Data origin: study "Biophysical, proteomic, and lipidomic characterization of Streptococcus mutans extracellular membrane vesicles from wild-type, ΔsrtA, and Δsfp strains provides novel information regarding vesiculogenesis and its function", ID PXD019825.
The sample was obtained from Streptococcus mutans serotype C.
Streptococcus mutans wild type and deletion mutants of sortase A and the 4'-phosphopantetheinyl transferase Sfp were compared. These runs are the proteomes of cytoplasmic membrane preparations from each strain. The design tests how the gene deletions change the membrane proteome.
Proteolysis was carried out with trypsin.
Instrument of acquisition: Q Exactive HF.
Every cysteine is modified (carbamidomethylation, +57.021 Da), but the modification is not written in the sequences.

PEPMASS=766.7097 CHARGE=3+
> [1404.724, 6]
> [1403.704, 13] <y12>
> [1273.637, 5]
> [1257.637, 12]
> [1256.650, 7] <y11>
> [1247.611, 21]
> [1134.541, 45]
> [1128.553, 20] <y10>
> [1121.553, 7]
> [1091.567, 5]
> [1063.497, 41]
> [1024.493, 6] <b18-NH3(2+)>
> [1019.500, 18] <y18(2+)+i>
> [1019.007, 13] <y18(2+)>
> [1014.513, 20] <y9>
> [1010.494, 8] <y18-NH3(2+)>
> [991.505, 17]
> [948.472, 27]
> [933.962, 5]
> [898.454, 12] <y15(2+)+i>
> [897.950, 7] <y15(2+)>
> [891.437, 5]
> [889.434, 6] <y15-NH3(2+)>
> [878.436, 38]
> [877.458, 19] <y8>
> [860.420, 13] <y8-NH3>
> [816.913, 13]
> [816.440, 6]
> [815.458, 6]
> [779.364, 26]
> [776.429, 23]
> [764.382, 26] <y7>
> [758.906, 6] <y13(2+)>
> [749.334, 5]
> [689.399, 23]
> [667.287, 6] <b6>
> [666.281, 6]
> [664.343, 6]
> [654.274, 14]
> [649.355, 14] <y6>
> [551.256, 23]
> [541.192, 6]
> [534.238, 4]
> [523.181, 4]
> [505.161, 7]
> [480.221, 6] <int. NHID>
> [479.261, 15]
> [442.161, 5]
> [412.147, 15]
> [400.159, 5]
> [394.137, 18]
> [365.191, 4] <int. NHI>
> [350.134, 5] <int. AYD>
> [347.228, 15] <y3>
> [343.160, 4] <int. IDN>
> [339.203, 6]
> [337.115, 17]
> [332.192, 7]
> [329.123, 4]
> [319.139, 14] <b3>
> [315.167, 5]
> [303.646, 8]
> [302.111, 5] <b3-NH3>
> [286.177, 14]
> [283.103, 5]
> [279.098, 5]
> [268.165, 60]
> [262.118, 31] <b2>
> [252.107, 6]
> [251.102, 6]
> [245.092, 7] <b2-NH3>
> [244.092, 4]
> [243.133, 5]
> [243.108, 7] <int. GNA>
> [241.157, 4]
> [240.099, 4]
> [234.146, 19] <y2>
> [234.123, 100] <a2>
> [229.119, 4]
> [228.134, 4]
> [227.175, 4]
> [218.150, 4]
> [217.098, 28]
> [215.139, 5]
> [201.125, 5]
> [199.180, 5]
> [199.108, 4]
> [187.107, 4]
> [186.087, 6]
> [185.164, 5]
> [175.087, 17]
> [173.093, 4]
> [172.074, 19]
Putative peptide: NFGNAYDIFKNHIDNSTLSK
Confidence: high, 99%
Modifications: none
Stretches of unproven order: N1-F2, N4-A5, N15-T17, S19-K20